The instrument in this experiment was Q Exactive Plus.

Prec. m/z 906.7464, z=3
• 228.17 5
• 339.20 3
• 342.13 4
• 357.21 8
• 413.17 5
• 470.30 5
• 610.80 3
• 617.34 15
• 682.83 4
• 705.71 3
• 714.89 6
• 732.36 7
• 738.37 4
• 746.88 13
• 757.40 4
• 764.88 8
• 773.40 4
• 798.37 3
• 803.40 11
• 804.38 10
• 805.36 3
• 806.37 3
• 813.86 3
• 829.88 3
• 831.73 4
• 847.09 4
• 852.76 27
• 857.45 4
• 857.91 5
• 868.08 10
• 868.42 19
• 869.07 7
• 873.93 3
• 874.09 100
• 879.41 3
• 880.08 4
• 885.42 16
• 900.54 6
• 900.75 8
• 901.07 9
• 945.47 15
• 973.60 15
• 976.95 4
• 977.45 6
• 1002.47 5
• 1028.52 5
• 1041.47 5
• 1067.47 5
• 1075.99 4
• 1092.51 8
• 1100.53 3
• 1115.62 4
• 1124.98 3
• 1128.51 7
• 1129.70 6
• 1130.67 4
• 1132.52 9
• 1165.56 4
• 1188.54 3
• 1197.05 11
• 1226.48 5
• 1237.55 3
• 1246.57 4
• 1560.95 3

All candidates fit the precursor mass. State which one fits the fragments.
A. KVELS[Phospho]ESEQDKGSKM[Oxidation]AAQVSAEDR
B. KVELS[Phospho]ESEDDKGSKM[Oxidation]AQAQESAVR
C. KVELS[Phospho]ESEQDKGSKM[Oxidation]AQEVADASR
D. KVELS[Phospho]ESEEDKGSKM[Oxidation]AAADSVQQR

KVELS[Phospho]ESEEDKGSKM[Oxidation]AAADSVQQR, option D. b and y ions that find a matching peak: 7 for A, 6 for B, 7 for C and 16 for D.

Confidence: 98%
Annotation:
ion	m/z
y5	617.34
y6	732.36
y7	803.40
y9	945.47
y10	1092.51
y11++	610.80
y13++	682.83
y14++	746.88
y18++	976.95
y19++	1041.47
y20++	1124.98
b2	228.17
b3	357.21
b4	470.30
b10	1226.48
b14++	813.86
y10-CH4SO	1028.52
y14-CH4SO++	714.89
y14-NH3++	738.37
y20-H3PO4++	1075.99
y21-H3PO4++	1132.52
y22-H3PO4++	1197.05
y23-H3PO4++	1246.57
b3-H2O	339.20
b10-H3PO4	1128.51
b14-H3PO4++	764.88
b19-H3PO4++	1002.47
prec-H3PO4+++	874.09
prec-CH4SO+++	885.42
prec-H2O+++	900.75
prec-NH3+++	901.07
y18++ isotope	977.45